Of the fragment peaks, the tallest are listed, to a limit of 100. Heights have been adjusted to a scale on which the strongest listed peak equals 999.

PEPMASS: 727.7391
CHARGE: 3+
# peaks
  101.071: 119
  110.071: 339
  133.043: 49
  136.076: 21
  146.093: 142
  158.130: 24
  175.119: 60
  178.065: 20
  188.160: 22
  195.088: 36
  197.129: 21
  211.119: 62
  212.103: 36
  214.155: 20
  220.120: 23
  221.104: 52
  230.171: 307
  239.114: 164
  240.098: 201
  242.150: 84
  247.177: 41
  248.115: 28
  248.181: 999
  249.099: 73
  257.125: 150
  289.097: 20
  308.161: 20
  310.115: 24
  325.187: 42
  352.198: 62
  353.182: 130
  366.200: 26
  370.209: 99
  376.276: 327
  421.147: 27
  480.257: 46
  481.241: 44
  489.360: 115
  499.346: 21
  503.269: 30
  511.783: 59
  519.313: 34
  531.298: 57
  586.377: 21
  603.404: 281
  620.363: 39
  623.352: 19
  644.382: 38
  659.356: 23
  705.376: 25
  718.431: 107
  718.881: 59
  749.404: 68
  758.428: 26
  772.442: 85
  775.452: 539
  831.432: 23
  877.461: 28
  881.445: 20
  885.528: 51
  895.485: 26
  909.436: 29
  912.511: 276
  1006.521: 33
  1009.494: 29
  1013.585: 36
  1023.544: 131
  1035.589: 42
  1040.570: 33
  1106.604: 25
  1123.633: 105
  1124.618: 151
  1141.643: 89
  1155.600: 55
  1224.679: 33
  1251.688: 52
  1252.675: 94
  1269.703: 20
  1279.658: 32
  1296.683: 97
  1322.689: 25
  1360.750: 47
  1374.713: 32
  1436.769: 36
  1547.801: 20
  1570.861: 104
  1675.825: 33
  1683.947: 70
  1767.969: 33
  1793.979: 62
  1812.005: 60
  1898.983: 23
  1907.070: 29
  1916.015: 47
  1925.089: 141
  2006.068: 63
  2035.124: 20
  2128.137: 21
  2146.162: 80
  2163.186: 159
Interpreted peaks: 376.276 -> y1 +K(tmt); 489.360 -> y2 +L; 603.404 -> y3 +N; 718.431 -> y4 +D; 775.452 -> y5 +G; 912.511 -> y6 +H; 1040.570 -> y7 +Q; 1155.600 -> y8 +D; 1141.643 -> b8; 1269.703 -> b9 +Q; 586.377 -> y3-NH3; 758.428 -> y5-NH3; 895.485 -> y6-NH3; 1023.544 -> y7-NH3; 511.783 -> y7-H2O++; 1436.769 -> y11-H2O; 1123.633 -> b8-H2O; 1124.618 -> b8-NH3; 1251.688 -> b9-H2O; 1252.675 -> b9-NH3; 1675.825 -> b13-NH3; 310.115 -> int. HGD; 370.209 -> int. QLQ; 101.071 -> Q immonium; 110.071 -> H immonium; 230.171 -> whole tag
Proposed peptides:
1. (tmt)-QQLQISVDQHGDNLK(tmt) | confident, 99%
Chemical formula: C88[13C]8H159N25[15N]2O30; Monoisotopic mass: 2180.1955 Da; Precursor error: -0.0 ppm; Matched intensity: 42%; Backbone bonds with an ion: 8 of 14; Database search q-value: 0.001; Peptide ends: one end was not made by the enzyme; Residues whose order the peaks leave open: Q1-V7

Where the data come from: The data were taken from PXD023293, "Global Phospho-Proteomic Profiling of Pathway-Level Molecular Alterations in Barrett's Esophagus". The sample material stems from Homo sapiens. Sample conditions: material: esophageal biopsy; multiplexed: Barrett's esophagus, paired adjacent normal and non-Barrett's control biopsies. Protease used: trypsin. Instrument: Q Exactive HF-X. Charge deconvolution was applied to those fragments whose charge was readable.